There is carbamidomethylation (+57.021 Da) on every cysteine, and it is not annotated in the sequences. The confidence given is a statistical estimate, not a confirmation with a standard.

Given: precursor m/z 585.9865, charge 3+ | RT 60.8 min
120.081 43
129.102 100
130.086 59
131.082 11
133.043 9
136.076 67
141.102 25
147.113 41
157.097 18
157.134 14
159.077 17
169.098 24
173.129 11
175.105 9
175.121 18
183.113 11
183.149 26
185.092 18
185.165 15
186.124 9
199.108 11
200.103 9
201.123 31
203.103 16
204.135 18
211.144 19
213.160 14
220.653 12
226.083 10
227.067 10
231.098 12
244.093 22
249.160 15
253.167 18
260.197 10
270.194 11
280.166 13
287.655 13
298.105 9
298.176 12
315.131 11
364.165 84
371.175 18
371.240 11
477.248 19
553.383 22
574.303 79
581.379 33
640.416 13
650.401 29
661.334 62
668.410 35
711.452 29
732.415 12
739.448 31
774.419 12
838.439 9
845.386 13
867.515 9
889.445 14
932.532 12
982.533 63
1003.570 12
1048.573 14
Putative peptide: IRTPLSAQDISPLCGK
Estimated confidence: 99%
PTMs: only the fixed ones | Precursor mass error: +1.6 ppm | Backbone bonds with an ion: 13 of 15 | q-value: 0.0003 | Protein match: Pyridine nucleotide-disulphide oxidoreductase family protein (TDE_2167, Q73KQ0) | Observed mass: 1754.938 Da | Residues whose order the peaks leave open: I1-R2, P4-L5
Identified fragments: 147.113 y1, 204.135 y2, 364.165 y3, 477.248 y4, 574.303 y5, 287.655 y5^2, 661.334 y6, 774.419 y7, 889.445 y8, 270.194 b2, 371.240 b3, 186.124 b3^2, 581.379 b5, 668.410 b6, 739.448 b7, 982.533 b9, 129.102 y1-H2O, 130.086 y1-NH3, 253.167 b2-NH3, 650.401 b6-H2O, 553.383 a5, 640.416 a6, 711.452 a7, 131.082 int. SA-CO, 157.097 int. SP-CO, 159.077 int. SA, 173.129 int. LS-CO, 183.113 int. LS-H2O, 183.149 int. PL-CO, 185.092 int. SP, 199.108 int. TP, 200.103 int. AQ, 201.123 int. LS, 211.144 int. PL, 244.093 int. QD, 280.166 int. PLS-H2O, 298.176 int. PLS, 315.131 int. AQD, 371.175 int. PLC, 133.043 immonium C(cam)

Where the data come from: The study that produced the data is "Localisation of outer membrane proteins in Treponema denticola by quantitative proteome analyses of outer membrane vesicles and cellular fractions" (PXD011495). The analysed material came from Treponema denticola ATCC 35405. Conditions of this sample: strain: ATCC 35405. Cleaved with trypsin. Fragment spectra were generated by HCD and measured on Q Exactive.